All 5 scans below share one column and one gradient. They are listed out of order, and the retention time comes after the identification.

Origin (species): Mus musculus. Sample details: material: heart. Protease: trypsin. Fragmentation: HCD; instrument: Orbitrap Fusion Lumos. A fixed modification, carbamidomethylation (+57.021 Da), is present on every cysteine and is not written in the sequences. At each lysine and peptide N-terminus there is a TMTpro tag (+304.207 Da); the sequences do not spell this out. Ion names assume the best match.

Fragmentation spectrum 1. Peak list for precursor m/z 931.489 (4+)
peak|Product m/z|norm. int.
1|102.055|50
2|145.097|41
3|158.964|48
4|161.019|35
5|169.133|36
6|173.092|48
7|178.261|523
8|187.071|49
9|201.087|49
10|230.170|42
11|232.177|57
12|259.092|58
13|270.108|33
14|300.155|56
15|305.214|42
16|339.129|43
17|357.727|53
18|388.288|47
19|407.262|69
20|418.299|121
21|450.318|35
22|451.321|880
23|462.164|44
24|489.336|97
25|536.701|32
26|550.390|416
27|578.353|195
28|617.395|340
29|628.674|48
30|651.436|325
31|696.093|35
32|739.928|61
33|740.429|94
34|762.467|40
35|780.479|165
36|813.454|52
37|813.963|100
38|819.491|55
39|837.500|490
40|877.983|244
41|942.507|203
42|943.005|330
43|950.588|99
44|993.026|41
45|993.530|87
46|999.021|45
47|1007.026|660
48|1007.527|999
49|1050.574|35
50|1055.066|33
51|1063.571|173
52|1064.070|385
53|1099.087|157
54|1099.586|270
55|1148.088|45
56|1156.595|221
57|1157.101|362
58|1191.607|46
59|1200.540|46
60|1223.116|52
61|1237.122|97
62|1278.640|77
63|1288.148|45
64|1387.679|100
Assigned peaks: 451.32 [y1], 550.39 [y2], 651.44 [y3], 780.48 [y4], 837.50 [y5], 950.59 [y6], 418.30 [b1], 489.34 [b2], 617.40 [b3], 578.35 [b7(2+)], 739.93 [b10(2+)], 813.45 [b11(2+)], 877.98 [b12(2+)], 942.51 [b13(2+)], 1007.03 [b14(2+)], 1063.57 [b15(2+)], 1099.09 [b16(2+)], 1156.60 [b17(2+)], 762.47 [y4-H2O], 819.49 [y5-H2O], 1148.09 [b17-NH3(2+)], 145.10 [internal-TA-CO], 173.09 [internal-TA], 187.07 [internal-AD], 201.09 [internal-AE], 259.09 [internal-EE], 300.16 [internal-LAD], 462.16 [internal-CTAE], 102.06 [immonium E], 305.21 [whole tag], 740.43 [b10(2+) M+1], 813.96 [b11(2+) M+1], 943.01 [b13(2+) M+1], 1007.53 [b14(2+) M+1], 1064.07 [b15(2+) M+1], 1099.59 [b16(2+) M+1], 1157.10 [b17(2+) M+1]
Leading candidate: LAQPVWRPPEFEEELADCTAELGETVK
Match probability: 99%
Other contenders: -
Elution time: 102.6 minutes

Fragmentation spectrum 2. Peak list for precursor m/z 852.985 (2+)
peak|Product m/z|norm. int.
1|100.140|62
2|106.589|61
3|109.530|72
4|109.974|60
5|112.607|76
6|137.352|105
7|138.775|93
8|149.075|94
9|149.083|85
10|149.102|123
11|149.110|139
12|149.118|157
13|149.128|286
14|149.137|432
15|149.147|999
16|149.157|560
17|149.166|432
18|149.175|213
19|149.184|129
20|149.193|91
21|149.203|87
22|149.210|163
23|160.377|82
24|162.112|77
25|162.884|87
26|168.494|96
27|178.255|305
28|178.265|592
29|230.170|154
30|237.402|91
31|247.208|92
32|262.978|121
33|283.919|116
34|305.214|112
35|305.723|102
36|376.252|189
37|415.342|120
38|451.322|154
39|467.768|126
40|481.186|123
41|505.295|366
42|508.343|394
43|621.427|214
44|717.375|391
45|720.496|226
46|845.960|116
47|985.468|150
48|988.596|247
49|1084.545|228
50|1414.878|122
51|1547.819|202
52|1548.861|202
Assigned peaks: 451.32 [y1], 508.34 [y2], 621.43 [y3], 720.50 [y4], 988.60 [y6], 376.25 [b1], 505.30 [b2], 717.38 [b4], 985.47 [b6], 1084.55 [b7], 481.19 [internal-PDHM], 305.21 [whole tag]
Leading candidate: AEPDHMVLGK
Match probability: 99%
Other contenders: -
Elution time: 42.5 minutes

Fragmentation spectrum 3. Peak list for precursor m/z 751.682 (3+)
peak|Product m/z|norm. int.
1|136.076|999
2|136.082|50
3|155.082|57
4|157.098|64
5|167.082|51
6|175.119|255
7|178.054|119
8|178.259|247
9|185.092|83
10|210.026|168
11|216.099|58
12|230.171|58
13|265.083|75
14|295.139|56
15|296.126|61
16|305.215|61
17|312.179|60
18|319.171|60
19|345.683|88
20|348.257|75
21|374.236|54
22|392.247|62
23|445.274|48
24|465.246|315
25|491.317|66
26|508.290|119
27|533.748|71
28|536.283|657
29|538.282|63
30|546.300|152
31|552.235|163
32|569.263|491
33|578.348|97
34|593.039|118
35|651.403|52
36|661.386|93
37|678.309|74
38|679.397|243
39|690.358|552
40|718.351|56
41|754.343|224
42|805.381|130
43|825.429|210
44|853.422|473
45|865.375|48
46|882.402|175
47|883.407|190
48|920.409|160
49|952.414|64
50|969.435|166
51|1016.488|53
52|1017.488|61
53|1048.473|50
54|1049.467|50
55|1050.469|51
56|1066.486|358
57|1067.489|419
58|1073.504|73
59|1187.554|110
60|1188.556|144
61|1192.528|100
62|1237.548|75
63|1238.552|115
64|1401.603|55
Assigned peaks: 175.12 [y1], 312.18 [y2], 569.26 [y4], 754.34 [y6], 882.40 [y7], 969.44 [y8], 1066.49 [y9], 533.75 [y9(2+)], 1237.55 [y11], 465.25 [b1], 536.28 [b2], 690.36 [b4], 853.42 [b5], 1016.49 [b6], 1073.50 [b7], 1187.55 [b8], 552.24 [y4-NH3], 865.38 [y7-NH3], 952.41 [y8-NH3], 1048.47 [y9-H2O], 1049.47 [y9-NH3], 508.29 [a2], 825.43 [a5], 155.08 [internal-PG], 157.10 [internal-PS-CO], 167.08 [internal-PS-H2O], 185.09 [internal-PS], 216.10 [internal-SQ], 136.08 [immonium Y], 305.22 [whole tag], 883.41 [y7 M+1], 1017.49 [b6 M+1], 1050.47 [y9-NH3 M+1], 1067.49 [y9 M+1], 1188.56 [b8 M+1]
Leading candidate: CAPGYYGNPSQGQPCHR
Match probability: 99%
Other contenders: -
Elution time: 20.1 minutes

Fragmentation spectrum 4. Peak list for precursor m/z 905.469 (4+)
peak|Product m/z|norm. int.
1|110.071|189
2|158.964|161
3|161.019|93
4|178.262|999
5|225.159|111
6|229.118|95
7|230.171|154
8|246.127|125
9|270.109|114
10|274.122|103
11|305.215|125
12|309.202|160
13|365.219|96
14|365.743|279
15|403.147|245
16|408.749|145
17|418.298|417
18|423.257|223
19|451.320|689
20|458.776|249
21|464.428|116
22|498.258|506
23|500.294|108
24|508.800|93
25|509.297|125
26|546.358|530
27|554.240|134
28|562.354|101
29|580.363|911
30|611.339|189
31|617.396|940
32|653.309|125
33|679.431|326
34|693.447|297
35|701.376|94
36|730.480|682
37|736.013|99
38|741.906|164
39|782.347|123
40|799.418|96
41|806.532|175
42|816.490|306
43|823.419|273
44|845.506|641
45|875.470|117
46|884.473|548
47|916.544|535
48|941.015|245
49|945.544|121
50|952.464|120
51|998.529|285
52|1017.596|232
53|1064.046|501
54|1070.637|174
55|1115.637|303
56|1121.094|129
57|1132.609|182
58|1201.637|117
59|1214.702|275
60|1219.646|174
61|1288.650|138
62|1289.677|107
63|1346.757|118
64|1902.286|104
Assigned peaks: 451.32 [y1], 580.36 [y2], 679.43 [y3], 816.49 [y4], 408.75 [y4(2+)], 1115.64 [y7], 1214.70 [y8], 741.91 [y10(2+)], 799.42 [y11(2+)], 884.47 [y13(2+)], 941.02 [y14(2+)], 998.53 [y15(2+)], 1064.05 [y16(2+)], 418.30 [b1], 546.36 [b2], 617.40 [b3], 730.48 [b4], 845.51 [b5], 916.54 [b6], 1017.60 [b7], 1132.61 [b8], 1219.65 [b9], 562.35 [y2-H2O], 875.47 [y13-H2O(2+)], 1201.64 [b9-H2O], 229.12 [internal-ID], 246.13 [internal-CI-CO], 274.12 [internal-CI], 403.15 [internal-DATD], 110.07 [immonium H], 305.22 [whole tag]
Leading candidate: IQAIDATDSCIMDIGLDHMVGLEHVEK
Match probability: 99%
Other contenders: -
Elution time: 101.2 minutes

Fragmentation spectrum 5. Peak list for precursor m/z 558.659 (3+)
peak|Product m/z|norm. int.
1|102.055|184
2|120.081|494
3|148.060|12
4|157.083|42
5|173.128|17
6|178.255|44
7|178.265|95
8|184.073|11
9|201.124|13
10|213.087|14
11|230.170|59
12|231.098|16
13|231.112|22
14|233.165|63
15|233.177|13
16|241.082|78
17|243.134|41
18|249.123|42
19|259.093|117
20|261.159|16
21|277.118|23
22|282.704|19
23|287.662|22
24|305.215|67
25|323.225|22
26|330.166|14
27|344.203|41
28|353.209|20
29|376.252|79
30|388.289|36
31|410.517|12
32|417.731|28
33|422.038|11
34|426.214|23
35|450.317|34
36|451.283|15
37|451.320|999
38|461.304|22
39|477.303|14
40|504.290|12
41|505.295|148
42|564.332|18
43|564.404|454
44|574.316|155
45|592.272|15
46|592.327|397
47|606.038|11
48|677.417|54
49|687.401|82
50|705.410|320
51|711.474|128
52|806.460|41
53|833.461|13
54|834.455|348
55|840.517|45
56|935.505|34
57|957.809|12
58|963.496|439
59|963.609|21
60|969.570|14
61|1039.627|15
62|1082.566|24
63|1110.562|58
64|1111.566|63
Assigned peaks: 451.32 [y1], 564.40 [y2], 282.70 [y2(2+)], 711.47 [y3], 840.52 [y4], 376.25 [b1], 505.30 [b2], 592.33 [b3], 705.41 [b4], 834.46 [b5], 963.50 [b6], 1110.56 [b7], 574.32 [b3-H2O], 687.40 [b4-H2O], 477.30 [a2], 564.33 [a3], 677.42 [a4], 806.46 [a5], 935.51 [a6], 1082.57 [a7], 173.13 [internal-SL-CO], 201.12 [internal-SL], 231.10 [internal-EE-CO], 233.17 [internal-FI-CO], 241.08 [internal-EE-H2O], 243.13 [internal-LE], 249.12 [internal-EF-CO], 259.09 [internal-EE], 261.16 [internal-FI], 277.12 [internal-EF], 330.17 [internal-ESL], 102.06 [immonium E], 120.08 [immonium F], 305.22 [whole tag], 1111.57 [b7 M+1]
Leading candidate: AESLEEFIK
Match probability: 99%
Other contenders: -
Elution time: 78.5 minutes